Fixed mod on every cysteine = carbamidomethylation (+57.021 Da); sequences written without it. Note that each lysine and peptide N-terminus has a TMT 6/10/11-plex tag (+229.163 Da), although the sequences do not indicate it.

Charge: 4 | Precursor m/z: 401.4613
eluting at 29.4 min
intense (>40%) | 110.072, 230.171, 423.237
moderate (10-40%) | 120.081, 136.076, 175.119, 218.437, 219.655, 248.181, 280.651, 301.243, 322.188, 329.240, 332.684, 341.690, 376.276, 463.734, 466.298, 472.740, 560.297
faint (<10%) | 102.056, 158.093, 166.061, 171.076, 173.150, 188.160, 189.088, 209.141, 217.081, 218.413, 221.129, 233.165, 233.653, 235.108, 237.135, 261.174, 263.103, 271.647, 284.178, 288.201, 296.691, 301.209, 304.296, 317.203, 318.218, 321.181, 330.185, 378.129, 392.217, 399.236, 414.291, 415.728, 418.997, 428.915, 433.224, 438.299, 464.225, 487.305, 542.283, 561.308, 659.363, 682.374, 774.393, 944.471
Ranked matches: {"VHTDFDVHTFR": "near certain"}
Calculated mass: 1601.8153 Da
Mass error: +0.5 ppm
Share of listed intensity explained: 72%
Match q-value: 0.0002
Protein match: Similar to mKIAA1924 protein (Predicted), isoform CRA_a (RGD1561785_predicted, A6HD69)
Position in protein: 490-500
Taxon: Rattus norvegicus
Peak identities: [(175.119, "y1"), (322.188, "y2"), (423.237, "y3"), (560.297, "y4"), (280.651, "y4^2"), (659.363, "y5"), (330.185, "y5^2"), (774.393, "y6"), (329.240, "b1"), (466.298, "b2"), (233.653, "b2^2"), (284.178, "b3^2"), (682.374, "b4"), (341.690, "b4^2"), (944.471, "b6"), (472.740, "b6^2"), (158.093, "y1-NH3"), (542.283, "y4-H2O"), (271.647, "y4-H2O^2"), (321.181, "y5-H2O^2"), (332.684, "b4-H2O^2"), (463.734, "b6-H2O^2"), (301.243, "a1"), (189.088, "internal-TD-CO"), (209.141, "internal-VH-CO"), (217.081, "internal-TD"), (235.108, "internal-DF-CO"), (237.135, "internal-VH"), (263.103, "internal-DF"), (378.129, "internal-DFD"), (110.072, "imm(H)"), (120.081, "imm(F)"), (230.171, "cleaved tag")]

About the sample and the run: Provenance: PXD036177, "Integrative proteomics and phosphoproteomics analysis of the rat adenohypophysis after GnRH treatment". The sample under study is from Rattus norvegicus. The enzyme used for digestion was trypsin. Instrument and fragmentation method: Q Exactive HF, HCD.